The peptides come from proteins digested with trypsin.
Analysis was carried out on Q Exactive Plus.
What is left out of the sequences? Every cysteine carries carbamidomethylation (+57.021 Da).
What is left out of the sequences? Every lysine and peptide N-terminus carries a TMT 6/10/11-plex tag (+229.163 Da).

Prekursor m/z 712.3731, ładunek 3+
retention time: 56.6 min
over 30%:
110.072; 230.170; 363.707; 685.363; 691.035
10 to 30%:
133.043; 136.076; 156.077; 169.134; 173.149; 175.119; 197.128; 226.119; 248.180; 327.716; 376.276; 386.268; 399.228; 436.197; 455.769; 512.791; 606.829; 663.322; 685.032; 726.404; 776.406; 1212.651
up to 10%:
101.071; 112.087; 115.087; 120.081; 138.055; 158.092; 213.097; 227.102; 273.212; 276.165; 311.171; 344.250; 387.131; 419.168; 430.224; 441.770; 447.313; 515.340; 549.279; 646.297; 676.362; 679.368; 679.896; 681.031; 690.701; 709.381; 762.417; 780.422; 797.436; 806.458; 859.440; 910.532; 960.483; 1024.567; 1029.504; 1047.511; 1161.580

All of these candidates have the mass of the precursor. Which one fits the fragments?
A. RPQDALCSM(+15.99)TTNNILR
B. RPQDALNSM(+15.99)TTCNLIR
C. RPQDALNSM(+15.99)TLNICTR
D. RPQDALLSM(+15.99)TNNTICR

Selected: C, RPQDALNSM(+15.99)TLNICTR. The matched b and y ions number 9 for A, 12 for B, 15 for C and 10 for D.

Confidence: highly likely
Fragment matches: 101.071 (immonium Q) | 112.087 (immonium R-NH3) | 133.043 (immonium C(cam)) | 158.092 (y1-NH3) | 175.119 (y1) | 230.170 (cleaved tag) | 276.165 (y2) | 363.707 (b4²⁺) | 386.268 (b1) | 399.228 (b5²⁺) | 419.168 (y3-NH3) | 430.224 (y7-H2O²⁺) | 436.197 (y3) | 455.769 (b6²⁺) | 512.791 (b7²⁺) | 549.279 (y4) | 646.297 (y5-NH3) | 663.322 (y5) | 691.035 (precursor-CH4SO³⁺) | 709.381 (b4-NH3) | 726.404 (b4) | 776.406 (y6) | 780.422 (b5-NH3) | 797.436 (b5) | 859.440 (y7-H2O) | 910.532 (b6) | 1024.567 (b7)